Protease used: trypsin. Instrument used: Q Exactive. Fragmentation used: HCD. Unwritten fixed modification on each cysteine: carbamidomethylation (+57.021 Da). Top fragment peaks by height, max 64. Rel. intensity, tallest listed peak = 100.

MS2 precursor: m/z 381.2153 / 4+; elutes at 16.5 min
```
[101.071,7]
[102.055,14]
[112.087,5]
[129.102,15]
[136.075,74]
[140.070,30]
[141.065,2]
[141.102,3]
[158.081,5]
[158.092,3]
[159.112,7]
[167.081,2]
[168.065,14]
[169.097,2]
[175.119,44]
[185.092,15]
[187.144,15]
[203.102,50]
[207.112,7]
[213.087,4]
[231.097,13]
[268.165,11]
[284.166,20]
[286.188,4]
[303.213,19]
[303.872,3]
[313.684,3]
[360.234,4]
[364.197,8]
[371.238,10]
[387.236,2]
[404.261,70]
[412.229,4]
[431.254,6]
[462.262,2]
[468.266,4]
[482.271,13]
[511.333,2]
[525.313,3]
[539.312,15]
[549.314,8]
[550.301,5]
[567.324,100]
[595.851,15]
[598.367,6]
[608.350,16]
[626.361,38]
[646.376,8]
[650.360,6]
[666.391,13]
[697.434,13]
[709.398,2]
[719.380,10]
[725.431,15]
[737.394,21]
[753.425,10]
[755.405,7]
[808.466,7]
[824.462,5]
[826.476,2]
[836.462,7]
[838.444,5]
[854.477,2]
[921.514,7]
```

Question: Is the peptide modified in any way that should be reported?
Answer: None.

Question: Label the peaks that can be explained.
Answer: 175.119 y(1)+ +R, 303.213 y(2)+ +K, 404.261 y(3)+ +T, 567.324 y(4)+ +Y, 284.166 y(4)++, 666.391 y(5)+ +V, 753.425 y(6)+ +S, 824.462 y(7)+ +A, 921.514 y(8)+ +P, 539.312 y(9)++ +R, 595.851 y(10)++ +I, 646.376 y(11)++ +T, 431.254 y(11)+++, 231.097 b(2)+ +TE, 158.092 y(1)-NH3+, 286.188 y(2)-NH3+, 387.236 y(3)-NH3+, 549.314 y(4)-H2O+, 550.301 y(4)-NH3+, 213.087 b(2)-H2O+, 838.444 b(8)-H2O+, 203.102 a(2)+, 141.102 internal PA-CO, 169.097 internal PA, 371.238 internal TIR, 412.229 internal RPAS, 102.055 imm E, 112.087 imm R-NH3, 136.075 imm Y

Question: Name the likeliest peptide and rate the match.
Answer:
* TETIRPASVYTKR [confident, 99%]

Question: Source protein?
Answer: Carnitine O-palmitoyltransferase 2, mitochondrial (CPT2, P23786), residues 499 to 511.

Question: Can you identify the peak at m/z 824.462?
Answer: Identity of m/z 824.462: y(7)+ - the last 7 residues (ASVYTKR), charge 1+.

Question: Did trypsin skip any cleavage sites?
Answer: No cut occurred after K12, so the count is 1.